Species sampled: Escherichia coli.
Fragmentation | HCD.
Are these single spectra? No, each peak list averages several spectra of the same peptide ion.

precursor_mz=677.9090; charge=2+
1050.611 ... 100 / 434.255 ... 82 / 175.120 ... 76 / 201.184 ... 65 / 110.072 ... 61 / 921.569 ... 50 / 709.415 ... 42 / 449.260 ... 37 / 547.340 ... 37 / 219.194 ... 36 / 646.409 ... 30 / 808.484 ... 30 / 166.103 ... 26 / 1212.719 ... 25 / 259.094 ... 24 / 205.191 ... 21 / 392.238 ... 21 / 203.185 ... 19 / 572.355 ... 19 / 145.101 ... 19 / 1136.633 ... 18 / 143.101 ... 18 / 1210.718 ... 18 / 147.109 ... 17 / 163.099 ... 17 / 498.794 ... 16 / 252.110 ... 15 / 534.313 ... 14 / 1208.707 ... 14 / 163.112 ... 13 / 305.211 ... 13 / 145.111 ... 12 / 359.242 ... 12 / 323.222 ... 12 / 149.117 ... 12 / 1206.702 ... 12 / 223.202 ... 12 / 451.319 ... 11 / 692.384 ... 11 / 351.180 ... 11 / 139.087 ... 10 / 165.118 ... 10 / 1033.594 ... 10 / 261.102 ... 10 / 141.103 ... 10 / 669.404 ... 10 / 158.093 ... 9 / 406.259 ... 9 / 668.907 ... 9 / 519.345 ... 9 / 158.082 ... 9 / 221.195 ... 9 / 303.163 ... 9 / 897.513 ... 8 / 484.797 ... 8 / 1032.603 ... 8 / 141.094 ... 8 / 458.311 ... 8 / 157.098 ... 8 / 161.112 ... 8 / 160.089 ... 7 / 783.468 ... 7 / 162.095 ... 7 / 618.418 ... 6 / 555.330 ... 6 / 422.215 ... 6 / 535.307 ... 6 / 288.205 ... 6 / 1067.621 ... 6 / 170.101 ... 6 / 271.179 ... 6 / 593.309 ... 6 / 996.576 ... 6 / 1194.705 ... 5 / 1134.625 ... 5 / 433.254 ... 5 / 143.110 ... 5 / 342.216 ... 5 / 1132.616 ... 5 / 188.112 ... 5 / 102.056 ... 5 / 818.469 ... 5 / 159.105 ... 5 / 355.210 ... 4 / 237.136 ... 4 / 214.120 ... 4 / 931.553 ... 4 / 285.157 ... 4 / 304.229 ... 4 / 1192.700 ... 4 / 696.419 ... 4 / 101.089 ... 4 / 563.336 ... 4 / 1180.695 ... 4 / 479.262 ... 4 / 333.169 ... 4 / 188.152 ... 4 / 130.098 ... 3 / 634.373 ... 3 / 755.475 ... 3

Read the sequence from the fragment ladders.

Precursor neutral mass is 1353.803 Da (m/z 677.9090, charge state 2+).

The y series goes from the C-terminus, and its starting value is water plus a proton (19.018):
y1 175.120: +156.102 = R
y2 288.205: +113.085 = L/I
y3 359.242: +71.037 = A
y4 458.311: +99.069 = V
y5 572.355: +114.044 = N
y6 709.415: +137.060 = H
y7 808.484: +99.069 = V
y8 921.569: +113.085 = L/I
Difference between MH+ and the last y ion: 433.24 = E with the terminal +304.21

Series: b; read from: N-terminus; start: a proton (1.007):
b1 434.255: +433.248 = E with the terminal +304.21
b2 547.340: +113.085 = L/I
b3 646.409: +99.069 = V
b4 783.468: +137.059 = H
b5 897.513: +114.045 = N
b6 996.576: +99.063 = V
b7 1067.621: +71.045 = A
b8 1180.695: +113.074 = L/I
Remaining mass between the last b ion and MH+ - H2O: 156.11 = R

matched_peptide = [iTRAQ8plex]-ELVHNVALR; calculated_mass = 1353.804 Da. These steps cannot tell L from I.

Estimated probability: 99%
Peaks accounted for:
| m/z | ion |
|---|---|
| 434.255 | b1 |
| 175.120 | y1 |
| 110.072 | immonium H |
| 921.569 | y8 |
| 709.415 | y6 |
| 449.260 | b5++ |
| 547.340 | b2 |
| 646.409 | b3 |
| 808.484 | y7 |
| 392.238 | b4++ |
| 572.355 | y5 |
| 498.794 | b6++ |
| 252.110 | int(HN) |
| 534.313 | b7++ |
| 305.211 | whole tag |
| 359.242 | y3 |
| 692.384 | y6-NH3 |
| 351.180 | int(VHN) |
| 669.404 | prec-NH3++ |
| 158.093 | y1-NH3 |
| 406.259 | a1 |
| 668.907 | prec-H2O++ |
| 519.345 | a2 |
| 897.513 | b5 |
| 458.311 | y4 |
| 783.468 | b4 |
| 618.418 | a3 |
| 555.330 | y5-NH3 |
| 422.215 | int(HNVA) |
| 288.205 | y2 |
| 1067.621 | b7 |
| 271.179 | y2-NH3 |
| 996.576 | b6 |
| 342.216 | y3-NH3 |
| 102.056 | immonium E |
| 355.210 | y6++ |
| 237.136 | int(VH) |
| 214.120 | int(NV) |
| 285.157 | int(NVA) |
| 1180.695 | b8 |
| 755.475 | a4 |